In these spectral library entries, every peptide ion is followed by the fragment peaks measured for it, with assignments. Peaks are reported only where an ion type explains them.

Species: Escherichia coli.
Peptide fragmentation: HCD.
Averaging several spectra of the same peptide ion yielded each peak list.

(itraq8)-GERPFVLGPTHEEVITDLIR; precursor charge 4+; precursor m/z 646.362
102.056|50 "imm(E)"
110.072|999 "imm(H)"
171.114|29 "int. LG"
175.120|147 "y1"
259.094|65 "int. EE"
267.111|36 "int. HE"
271.178|28 "y2-NH3"
305.211|27 "tag ion"
324.193|50 "b3 2+"
330.167|37 "int. ITD"
401.290|146 "y3"
446.255|24 "b5 2+"
495.789|71 "b6 2+"
499.285|62 "b11 3+"
516.318|31 "y4"
542.299|113 "b12 3+"
552.331|59 "b7 2+"
580.843|172 "b8 2+"
585.314|131 "b13 3+"
617.366|117 "y5"
618.362|47 "y5 13C"
629.366|40 "b9 2+"
630.357|30 "b3-NH3"
670.888|103 "b10-H2O 2+"
679.893|222 "b10 2+"
730.451|144 "y6"
829.520|102 "y7"
958.564|131 "y8"
1087.607|112 "y9"
1160.678|36 "b8"
Confidence: confident, 99%

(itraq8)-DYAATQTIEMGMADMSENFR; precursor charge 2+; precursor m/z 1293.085
175.120|154 "y1"
322.189|71 "y2"
420.239|999 "b1"
436.232|119 "y3"
555.307|173 "a2"
583.302|301 "b2"
626.342|91 "a3"
652.306|64 "y5"
654.341|392 "b3"
725.378|267 "b4"
783.347|453 "y6"
808.412|97 "b5-H2O"
826.426|129 "b5"
954.490|108 "b6"
1037.511|67 "b7-H2O"
1055.531|77 "b7"
1284.560|93 "precursor-NH3 2+"
1288.522|144 "y11"
1297.646|65 "b9"
1417.542|76 "y12"
1418.544|101 "y12 13C"
1530.614|74 "y13"
1631.720|126 "y14"
1860.795|99 "y16"
1861.774|93 "y16 13C"
1931.835|122 "y17"
Confidence: confident, 99%

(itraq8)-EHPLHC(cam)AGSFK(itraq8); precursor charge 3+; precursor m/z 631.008
110.072|999 "imm(H)"
286.160|91 "b2 2+"
305.211|144 "tag ion"
434.254|340 "b1"
451.317|162 "y1"
543.321|107 "a2"
571.314|390 "b2"
753.461|99 "a4"
781.451|148 "b4"
813.481|93 "y5"
973.511|89 "y6"
Confidence: confident, 99%

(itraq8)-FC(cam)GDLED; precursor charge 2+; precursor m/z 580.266
102.056|363 "imm(E)"
133.044|184 "imm(C(cam))"
134.046|451 "y1"
215.140|70 "int. LE-CO"
218.060|60 "int. C(cam)G"
243.135|108 "int. LE"
245.078|518 "y2-H2O"
263.088|50 "y2"
305.211|141 "tag ion"
333.088|248 "int. C(cam)GD"
424.285|116 "a1"
452.280|525 "b1"
584.317|49 "a2"
612.312|83 "b2"
669.332|54 "b3"
784.360|999 "b4"
869.450|57 "a5"
897.445|101 "b5"
Confidence: confident, 99%

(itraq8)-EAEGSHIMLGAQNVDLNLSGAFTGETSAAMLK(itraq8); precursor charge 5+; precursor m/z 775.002
101.072|188 "imm(Q)"
102.056|141 "imm(E)"
104.054|185 "imm(M)"
110.072|376 "imm(H)"
201.125|145 "int. LS"
228.136|146 "int. LN"
305.211|175 "tag ion"
451.318|999 "y1"
458.229|434 "b6 2+"
514.772|387 "b7 2+"
564.404|490 "y2"
580.292|382 "b8 2+"
636.834|241 "b9 2+"
665.346|393 "b10 2+"
695.445|290 "y3"
700.864|295 "b11 2+"
764.895|298 "b12 2+"
766.490|232 "y4"
778.392|111 "b5"
821.917|295 "b13 2+"
871.453|129 "b14 2+"
915.449|139 "b6"
924.555|108 "y6"
928.964|353 "b15 2+"
1028.533|120 "b7"
Confidence: confident, 99%

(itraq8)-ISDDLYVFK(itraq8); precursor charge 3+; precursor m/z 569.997
136.076|999 "imm(Y)"
299.697|37 "y2 2+"
305.211|95 "tag ion"
318.094|40 "int. SDD"
418.296|190 "b1"
451.317|357 "y1"
598.386|368 "y2"
620.355|67 "b3"
697.455|96 "y3"
735.383|553 "b4"
820.472|48 "a5"
848.467|354 "b5"
983.535|46 "a6"
1011.531|135 "b6"
Confidence: confident, 99%